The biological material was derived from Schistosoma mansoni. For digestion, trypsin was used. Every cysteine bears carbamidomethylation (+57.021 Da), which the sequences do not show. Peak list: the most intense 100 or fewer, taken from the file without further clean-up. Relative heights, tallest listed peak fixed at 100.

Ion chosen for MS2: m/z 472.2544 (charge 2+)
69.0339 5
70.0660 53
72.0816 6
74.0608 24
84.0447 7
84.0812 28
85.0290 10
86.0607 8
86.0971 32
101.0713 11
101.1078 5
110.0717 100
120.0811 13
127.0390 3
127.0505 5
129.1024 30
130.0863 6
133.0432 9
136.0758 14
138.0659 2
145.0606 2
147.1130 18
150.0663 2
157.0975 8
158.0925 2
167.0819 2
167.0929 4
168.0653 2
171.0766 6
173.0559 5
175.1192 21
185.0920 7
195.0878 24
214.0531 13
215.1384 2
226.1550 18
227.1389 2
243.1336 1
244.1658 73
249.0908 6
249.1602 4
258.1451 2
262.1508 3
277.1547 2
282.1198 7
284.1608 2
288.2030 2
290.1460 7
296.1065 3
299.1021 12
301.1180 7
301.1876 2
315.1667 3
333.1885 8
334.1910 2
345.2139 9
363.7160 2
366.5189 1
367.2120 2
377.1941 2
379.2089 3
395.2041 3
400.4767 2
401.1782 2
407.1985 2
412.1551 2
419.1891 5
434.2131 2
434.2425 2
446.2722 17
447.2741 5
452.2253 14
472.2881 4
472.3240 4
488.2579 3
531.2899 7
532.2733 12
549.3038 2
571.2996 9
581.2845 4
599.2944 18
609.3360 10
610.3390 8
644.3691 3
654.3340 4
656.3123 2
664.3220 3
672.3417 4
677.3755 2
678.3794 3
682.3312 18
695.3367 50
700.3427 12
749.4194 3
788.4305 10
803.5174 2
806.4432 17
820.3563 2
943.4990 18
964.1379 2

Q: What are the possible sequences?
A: HGSLGFTPK
Assignment confidence: 99%

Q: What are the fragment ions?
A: 70.0660 Imm-P | 74.0608 Imm-T | 84.0812 Imm-K-NH3 | 86.0971 Imm-L/I | 101.1078 Imm-K | 110.0717 Imm-H | 120.0811 Imm-F | 127.0505 int(GS-H2O) | 129.1024 y1-H2O | 130.0863 y1-NH3 | 145.0606 int(GS) | 147.1130 y1 | 167.0929 a2 | 195.0878 b2 | 226.1550 y2-H2O | 227.1389 y2-NH3 | 244.1658 y2 | 258.1451 int(GSL) | 282.1198 b3 | 315.1667 int(GSLG) | 345.2139 y3 | 367.2120 a4 | 377.1941 b4-H2O | 395.2041 b4 | 434.2131 b5-H2O | 452.2253 b5 | 531.2899 y5-H2O | 532.2733 y5-NH3 | 549.3038 y5 | 571.2996 a6 | 581.2845 b6-H2O | 599.2944 b6 | 682.3312 b7-H2O | 700.3427 b7 | 749.4194 y7 | 788.4305 y8-H2O | 806.4432 y8 | 943.4990 precursor

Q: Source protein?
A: Putative 60s ribosomal protein L3 (A0A3Q0KFH7), residues 11 to 19.

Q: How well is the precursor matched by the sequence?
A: The error is +2.0 ppm relative to the theoretical m/z of 472.2534.

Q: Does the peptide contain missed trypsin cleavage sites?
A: Zero missed sites.

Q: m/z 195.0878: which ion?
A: Peak at m/z 195.0878, assigned b2: the first 2 residues (HG), charge 1+.